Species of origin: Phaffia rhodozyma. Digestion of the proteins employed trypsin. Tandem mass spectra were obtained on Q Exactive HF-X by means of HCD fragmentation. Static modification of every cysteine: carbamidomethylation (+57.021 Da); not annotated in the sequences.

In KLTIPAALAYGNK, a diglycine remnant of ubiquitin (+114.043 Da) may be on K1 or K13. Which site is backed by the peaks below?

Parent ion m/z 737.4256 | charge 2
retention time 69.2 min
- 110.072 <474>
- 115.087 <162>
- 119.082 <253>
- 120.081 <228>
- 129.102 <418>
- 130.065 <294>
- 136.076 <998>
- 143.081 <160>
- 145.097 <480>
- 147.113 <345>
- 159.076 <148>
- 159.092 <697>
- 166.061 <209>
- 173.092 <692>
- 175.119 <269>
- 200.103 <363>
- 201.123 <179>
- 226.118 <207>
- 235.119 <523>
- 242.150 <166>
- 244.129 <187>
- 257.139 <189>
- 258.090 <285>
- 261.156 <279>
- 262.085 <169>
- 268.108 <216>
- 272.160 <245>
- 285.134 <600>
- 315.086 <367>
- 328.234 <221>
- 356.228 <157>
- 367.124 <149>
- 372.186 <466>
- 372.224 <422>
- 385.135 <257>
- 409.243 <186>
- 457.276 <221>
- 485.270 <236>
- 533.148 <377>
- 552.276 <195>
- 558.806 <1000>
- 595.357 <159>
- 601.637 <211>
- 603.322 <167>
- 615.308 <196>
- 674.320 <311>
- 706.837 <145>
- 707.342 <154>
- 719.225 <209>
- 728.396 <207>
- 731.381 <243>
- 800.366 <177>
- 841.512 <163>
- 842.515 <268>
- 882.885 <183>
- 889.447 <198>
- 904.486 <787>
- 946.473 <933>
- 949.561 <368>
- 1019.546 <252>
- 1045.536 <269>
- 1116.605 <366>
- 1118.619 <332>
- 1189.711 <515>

The peptide is K[+114.0429]LTIPAALAYGNK; the site is K1. With the modification on K1 there is a fit to y1 at 147.113, y9 at 904.486 and y11 at 1118.619; with it on K13 there is not.

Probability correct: 99%
Peaks accounted for: 147.113 = y1; 261.156 = y2; 552.276 = y5; 904.486 = y9; 1118.619 = y11; 356.228 = b2; 457.276 = b3; 129.102 = y1-H2O; 244.129 = y2-NH3; 328.234 = a2; 136.076 = Imm-Y